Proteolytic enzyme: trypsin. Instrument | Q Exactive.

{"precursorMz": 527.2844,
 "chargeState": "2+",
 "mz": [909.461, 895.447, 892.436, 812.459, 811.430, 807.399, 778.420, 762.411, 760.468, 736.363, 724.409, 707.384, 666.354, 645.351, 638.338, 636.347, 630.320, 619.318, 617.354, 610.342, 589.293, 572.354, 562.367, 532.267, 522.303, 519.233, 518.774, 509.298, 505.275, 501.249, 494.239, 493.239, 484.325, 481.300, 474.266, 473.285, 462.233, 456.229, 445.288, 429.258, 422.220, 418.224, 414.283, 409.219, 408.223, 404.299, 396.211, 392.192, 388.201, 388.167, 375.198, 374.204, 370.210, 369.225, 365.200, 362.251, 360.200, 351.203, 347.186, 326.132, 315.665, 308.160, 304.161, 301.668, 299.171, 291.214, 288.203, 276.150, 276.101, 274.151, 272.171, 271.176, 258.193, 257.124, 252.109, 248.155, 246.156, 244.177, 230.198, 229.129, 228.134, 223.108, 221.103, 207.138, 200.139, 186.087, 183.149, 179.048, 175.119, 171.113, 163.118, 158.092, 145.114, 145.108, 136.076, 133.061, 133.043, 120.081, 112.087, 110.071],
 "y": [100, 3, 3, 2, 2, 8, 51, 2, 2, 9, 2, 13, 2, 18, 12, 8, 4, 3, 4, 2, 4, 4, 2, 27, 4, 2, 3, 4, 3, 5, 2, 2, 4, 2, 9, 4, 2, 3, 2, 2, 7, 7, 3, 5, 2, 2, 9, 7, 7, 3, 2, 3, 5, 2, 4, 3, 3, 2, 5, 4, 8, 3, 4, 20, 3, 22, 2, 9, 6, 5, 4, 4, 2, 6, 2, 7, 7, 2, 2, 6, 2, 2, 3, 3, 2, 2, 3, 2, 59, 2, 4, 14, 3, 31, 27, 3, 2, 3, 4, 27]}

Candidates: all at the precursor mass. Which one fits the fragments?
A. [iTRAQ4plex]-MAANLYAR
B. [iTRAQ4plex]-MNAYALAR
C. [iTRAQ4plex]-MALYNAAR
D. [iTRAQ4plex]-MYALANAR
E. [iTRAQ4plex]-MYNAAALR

A, sequence [iTRAQ4plex]-MAANLYAR. Matches (b and y ions) = 12 for A, 4 for B, 6 for C, 5 for D and 4 for E.

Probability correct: 0.99
Assigned peaks: 112.087 imm(R-NH3) | 136.076 imm(Y) | 145.108 whole tag | 158.092 y1-NH3 | 175.119 y1 | 229.129 y2-NH3 | 246.156 y2 | 248.155 a1 | 257.124 internal AAN | 276.150 b1 | 299.171 internal ANL | 347.186 b2 | 370.210 internal AANL | 392.192 y3-NH3 | 409.219 y3 | 418.224 b3 | 462.233 internal ANLY | 505.275 y4-NH3 | 518.774 p-NH3++ | 522.303 y4 | 532.267 b4 | 617.354 a5 | 619.318 y5-NH3 | 636.347 y5 | 645.351 b5 | 707.384 y6 | 778.420 y7